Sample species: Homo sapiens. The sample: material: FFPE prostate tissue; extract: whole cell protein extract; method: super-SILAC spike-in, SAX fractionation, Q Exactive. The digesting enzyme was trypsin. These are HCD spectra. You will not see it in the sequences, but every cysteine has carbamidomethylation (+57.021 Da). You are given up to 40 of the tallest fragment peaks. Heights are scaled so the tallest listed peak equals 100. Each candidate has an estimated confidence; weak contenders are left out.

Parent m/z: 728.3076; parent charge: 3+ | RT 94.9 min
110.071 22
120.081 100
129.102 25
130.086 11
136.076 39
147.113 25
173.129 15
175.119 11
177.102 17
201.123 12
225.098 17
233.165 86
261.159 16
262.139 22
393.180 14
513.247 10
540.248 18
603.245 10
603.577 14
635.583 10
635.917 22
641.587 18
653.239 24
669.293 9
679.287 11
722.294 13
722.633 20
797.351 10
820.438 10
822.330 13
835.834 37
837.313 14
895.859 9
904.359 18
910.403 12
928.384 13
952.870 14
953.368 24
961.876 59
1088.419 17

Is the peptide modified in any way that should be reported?
Modified: yes (deamidation on N3).

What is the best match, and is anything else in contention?
FLN[+0.9840]HSTEHQCMQEFMDK, 0.99

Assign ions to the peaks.
imm(H): 110.07
imm(F): 120.08
y1-H2O: 129.10
y1-NH3: 130.09
y1: 147.11
internal-HS: 225.10
a2: 233.17
b2: 261.16
y2: 262.14
y3: 393.18
b4: 513.25
y4: 540.25
y14(3+): 603.25
y14(3+) M+1: 603.58
y15(3+): 641.59
y5: 669.29
parent-H2O(3+): 722.29
parent-NH3(3+): 722.63
y6: 797.35
b13(2+): 822.33
y13(2+): 835.83
b14(2+): 895.86
y14(2+): 904.36
y7: 928.38
b15-NH3(2+): 952.87
y15-NH3(2+): 953.37
y15(2+): 961.88
y8: 1088.42